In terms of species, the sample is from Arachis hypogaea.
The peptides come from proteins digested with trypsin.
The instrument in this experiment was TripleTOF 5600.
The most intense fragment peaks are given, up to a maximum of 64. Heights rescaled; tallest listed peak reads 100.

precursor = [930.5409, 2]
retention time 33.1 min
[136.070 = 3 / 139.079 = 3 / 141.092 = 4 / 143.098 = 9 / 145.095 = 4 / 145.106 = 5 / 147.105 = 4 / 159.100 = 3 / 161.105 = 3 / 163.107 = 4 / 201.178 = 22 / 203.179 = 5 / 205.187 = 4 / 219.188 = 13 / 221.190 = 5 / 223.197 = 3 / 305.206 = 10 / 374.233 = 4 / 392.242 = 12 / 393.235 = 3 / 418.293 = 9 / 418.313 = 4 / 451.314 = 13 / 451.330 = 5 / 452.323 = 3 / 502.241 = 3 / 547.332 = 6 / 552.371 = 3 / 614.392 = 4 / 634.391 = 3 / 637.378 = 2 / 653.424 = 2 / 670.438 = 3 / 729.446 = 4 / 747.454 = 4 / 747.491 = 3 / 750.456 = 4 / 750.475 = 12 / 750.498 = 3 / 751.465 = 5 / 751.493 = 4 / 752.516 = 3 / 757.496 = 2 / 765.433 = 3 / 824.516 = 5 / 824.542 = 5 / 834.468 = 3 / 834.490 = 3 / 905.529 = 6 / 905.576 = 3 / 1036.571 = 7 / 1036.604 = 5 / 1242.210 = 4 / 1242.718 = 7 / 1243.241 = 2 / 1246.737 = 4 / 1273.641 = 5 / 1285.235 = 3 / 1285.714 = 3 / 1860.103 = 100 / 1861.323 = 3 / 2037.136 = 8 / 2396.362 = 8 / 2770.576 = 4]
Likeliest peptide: (+304.21)-LESISAMPIYK(+304.21), 90%
Molecular formula: C71[13C]14H142N18[15N]2O23S | Intensity explained: 15% | Backbone bonds with an ion: 8 of 10 | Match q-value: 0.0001 | Observed mass: 1859.067 Da | Order not shown by the fragments: S3-I4, P8-I9
Ion assignments: 418.293: b1 | 451.314: y1 | 547.332: b2 | 614.392: y2 | 729.446: b4-H2O | 747.454: b4 | 824.516: y4 | 834.490: b5 | 905.529: b6 | 1036.571: b7